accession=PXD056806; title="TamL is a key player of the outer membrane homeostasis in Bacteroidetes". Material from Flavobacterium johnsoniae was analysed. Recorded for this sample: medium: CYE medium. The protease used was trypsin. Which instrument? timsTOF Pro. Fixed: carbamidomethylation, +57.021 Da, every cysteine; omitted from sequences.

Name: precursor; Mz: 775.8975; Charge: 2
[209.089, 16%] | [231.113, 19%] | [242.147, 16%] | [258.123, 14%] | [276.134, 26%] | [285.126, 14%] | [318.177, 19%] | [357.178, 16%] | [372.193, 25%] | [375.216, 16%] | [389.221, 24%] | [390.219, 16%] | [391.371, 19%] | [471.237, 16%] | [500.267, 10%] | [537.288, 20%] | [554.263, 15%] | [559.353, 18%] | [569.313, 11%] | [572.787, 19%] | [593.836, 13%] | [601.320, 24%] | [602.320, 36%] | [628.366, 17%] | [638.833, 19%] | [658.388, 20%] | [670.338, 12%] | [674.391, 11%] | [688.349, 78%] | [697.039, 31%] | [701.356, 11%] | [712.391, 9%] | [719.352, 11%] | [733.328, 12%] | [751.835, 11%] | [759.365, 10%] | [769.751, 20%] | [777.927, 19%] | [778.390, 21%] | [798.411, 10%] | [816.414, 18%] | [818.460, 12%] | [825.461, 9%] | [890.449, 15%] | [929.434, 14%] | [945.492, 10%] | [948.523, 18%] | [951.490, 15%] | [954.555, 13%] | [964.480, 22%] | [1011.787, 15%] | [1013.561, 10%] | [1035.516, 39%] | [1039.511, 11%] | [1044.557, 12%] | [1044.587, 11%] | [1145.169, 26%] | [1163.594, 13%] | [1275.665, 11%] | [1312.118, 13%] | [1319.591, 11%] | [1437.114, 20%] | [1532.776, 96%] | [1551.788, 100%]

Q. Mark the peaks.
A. 375.216 (y3+); 601.320 (y5+); 688.349 (y6+); 816.414 (y7+); 1275.665 (y11+); 276.134 (b2+); 389.221 (b3+); 670.338 (y6-H2O+); 798.411 (y7-H2O+); 572.787 (y10-H2O++); 258.123 (b2-H2O+); 372.193 (b3-NH3+)

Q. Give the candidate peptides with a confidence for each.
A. QFLQAFQSPEVEK - near certain

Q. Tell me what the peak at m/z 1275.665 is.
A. m/z: 1275.665 | Ion: y11+ | Description: the last 11 residues (LQAFQSPEVEK), charge 1+

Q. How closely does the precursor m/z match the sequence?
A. Theoretical m/z 775.8961; mass error +1.8 ppm.